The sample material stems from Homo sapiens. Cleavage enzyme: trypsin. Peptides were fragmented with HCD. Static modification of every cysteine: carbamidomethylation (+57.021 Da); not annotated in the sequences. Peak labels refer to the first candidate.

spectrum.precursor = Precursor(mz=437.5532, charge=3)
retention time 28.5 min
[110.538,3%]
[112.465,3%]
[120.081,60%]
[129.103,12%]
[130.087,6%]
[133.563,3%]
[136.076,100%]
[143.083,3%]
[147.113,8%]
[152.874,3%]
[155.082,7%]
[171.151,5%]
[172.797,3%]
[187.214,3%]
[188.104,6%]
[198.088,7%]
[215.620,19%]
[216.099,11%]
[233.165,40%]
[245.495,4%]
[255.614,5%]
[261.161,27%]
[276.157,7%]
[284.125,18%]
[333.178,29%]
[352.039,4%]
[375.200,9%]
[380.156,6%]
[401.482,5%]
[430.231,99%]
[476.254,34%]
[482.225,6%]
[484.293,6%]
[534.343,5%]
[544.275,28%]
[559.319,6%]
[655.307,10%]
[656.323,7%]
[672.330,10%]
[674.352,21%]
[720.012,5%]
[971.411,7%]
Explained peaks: 136.076 imm. Y; 430.231 y4; 120.081 imm. F; 233.165 a2; 476.254 b4; 333.178 y3; 544.275 y5; 261.161 b2; 215.620 y4++; 284.125 internal PGE; 129.103 y1-H2O; 216.099 internal NT; 655.307 y6-NH3; 672.330 y6; 375.200 b3; 147.113 y1; 198.088 internal NT-H2O; 155.082 internal PG; 276.157 y2; 188.104 internal NT-CO; 130.087 y1-NH3
Sequences that fit:
1. FLNTYQNPGEK (confident, 99%)
Modifications: none
Elemental formula: C59H87N15O19
Calculated mass: 1309.6303 Da
Error: +5.7 ppm
Species: Homo sapiens
Neutral mass: 1309.638 Da